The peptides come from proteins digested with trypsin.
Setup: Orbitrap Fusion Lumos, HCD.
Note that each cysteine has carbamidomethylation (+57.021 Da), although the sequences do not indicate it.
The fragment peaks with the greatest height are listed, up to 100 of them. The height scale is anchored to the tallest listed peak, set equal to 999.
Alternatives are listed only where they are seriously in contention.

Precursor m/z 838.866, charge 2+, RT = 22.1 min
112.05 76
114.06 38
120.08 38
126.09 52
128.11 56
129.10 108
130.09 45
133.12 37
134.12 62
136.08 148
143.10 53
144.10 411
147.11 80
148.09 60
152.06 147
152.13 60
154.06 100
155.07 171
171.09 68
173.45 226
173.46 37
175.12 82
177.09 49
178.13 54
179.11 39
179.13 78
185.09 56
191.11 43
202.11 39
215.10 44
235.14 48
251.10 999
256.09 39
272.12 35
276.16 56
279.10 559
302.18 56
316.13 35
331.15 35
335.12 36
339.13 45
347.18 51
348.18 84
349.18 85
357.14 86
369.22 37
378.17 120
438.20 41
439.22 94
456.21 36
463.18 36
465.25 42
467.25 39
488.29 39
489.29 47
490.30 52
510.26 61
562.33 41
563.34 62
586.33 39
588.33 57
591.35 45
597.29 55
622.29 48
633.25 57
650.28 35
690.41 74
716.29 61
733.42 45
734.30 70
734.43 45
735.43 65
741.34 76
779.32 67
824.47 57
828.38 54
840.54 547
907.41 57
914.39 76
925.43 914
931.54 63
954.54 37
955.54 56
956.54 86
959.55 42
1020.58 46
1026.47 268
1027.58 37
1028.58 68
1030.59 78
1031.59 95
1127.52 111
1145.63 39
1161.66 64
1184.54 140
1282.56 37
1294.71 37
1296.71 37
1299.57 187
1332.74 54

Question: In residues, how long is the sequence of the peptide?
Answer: Number of residues: 16.

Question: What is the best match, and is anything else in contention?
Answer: DYVDGTTPSGSSAYEK (confidence 99%)

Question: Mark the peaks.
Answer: 147.11 y1, 276.16 y2, 439.22 y3, 510.26 y4, 597.29 y5, 741.34 y7, 828.38 y8, 925.43 y9, 1026.47 y10, 1127.52 y11, 1184.54 y12, 1299.57 y13, 279.10 b2, 378.17 b3, 129.10 y1-H2O, 130.09 y1-NH3, 907.41 y9-H2O, 633.25 b6-H2O, 734.30 b7-H2O, 251.10 a2, 185.09 int. PS, 215.10 int. VD, 272.12 int. VDG, 136.08 immonium Y

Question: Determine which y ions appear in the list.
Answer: y1, y2, y3, y4, y5, y7, y8, y9, y10, y11, y12 and y13.

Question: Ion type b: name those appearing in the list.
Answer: b2 and b3.